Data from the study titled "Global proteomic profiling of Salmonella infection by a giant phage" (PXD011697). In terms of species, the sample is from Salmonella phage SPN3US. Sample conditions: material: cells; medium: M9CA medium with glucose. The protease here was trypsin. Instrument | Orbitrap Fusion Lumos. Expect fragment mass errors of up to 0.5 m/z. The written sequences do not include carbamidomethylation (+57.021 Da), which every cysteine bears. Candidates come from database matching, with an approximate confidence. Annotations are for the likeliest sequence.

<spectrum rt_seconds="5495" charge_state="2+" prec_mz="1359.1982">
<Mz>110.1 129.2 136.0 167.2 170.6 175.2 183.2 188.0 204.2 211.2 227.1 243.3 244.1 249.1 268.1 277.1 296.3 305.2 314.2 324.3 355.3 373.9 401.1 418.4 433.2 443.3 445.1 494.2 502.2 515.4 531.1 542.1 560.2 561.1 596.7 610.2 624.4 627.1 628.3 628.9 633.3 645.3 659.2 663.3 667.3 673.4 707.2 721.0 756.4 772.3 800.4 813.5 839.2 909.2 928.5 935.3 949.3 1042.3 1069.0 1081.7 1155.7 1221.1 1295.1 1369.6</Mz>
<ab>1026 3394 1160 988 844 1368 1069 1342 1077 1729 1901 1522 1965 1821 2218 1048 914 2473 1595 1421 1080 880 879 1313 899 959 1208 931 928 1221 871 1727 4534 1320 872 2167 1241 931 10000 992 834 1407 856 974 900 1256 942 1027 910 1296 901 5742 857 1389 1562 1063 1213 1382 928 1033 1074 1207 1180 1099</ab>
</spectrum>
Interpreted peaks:
m/z 204.2: y2
m/z 305.2: y3
m/z 418.4: y4
m/z 628.3: y6
m/z 756.4: y7
m/z 813.5: y8
m/z 928.5: y9
m/z 1155.7: y11
m/z 1369.6: y13
m/z 1221.1: y22++
m/z 277.1: b2
m/z 129.2: y1-H2O
m/z 249.1: a2
m/z 110.1: immonium H
Best match: YLPESMDIVHYVDNLDGKPLLTGK
Confidence in the match: firm
Modifications: none
Mass error: +1.3 ppm
Matched intensity: 35%
Bonds covered: 10 of 23
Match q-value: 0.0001
Observed mass: 2716.382 Da
Stretches of unproven order: Y1-L2, P3-Y11, V12-D13, N14-L15, P19-L20, G23-K24